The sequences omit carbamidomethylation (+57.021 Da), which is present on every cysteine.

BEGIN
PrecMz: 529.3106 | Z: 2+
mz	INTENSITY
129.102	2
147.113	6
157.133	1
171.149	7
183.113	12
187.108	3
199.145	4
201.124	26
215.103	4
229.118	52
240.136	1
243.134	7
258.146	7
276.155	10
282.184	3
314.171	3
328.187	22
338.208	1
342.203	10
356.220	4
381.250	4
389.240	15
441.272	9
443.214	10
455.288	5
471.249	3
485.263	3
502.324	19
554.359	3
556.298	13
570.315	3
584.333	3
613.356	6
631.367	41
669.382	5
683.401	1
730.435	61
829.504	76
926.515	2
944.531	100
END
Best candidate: IDVVELLEK
Confidence in the match: secure, 99%
Other possibilities: nothing close
Mass error: -0.0 ppm | Share of listed intensity explained: 94% | Bond coverage: 8 of 8 | Source protein: Origin recognition complex subunit 4 (LOC113504114, A0A7E5WMR3) | Position in protein: 192-200 | Organism: Trichoplusia ni | Precursor neutral mass: 1056.607 Da
Fragment assignments:
y1-H2O+: 129.102
y1+: 147.113
VV-CO internal: 171.149
DV-CO internal: 187.108
VV internal: 199.145
a2+: 201.124
DV internal: 215.103
b2+: 229.118
EL internal: 243.134
y2-H2O+: 258.146
y2+: 276.155
DVV internal: 314.171
b3+: 328.187
ELL-H2O internal: 338.208
VEL internal: 342.203
ELL internal: 356.220
y3+: 389.240
VVEL internal: 441.272
DVVE internal: 443.214
VELL internal: 455.288
ELLE internal: 485.263
y4+: 502.324
b5+: 556.298
y5-H2O+: 613.356
y5+: 631.367
b6+: 669.382
y6+: 730.435
y7+: 829.504
y8-H2O+: 926.515
y8+: 944.531

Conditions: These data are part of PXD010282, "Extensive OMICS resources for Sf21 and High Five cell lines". Species in the dataset: Spodoptera frugiperda and Trichoplusia ni. The protease here was trypsin. Note that fragments of known charge are reported as if singly charged.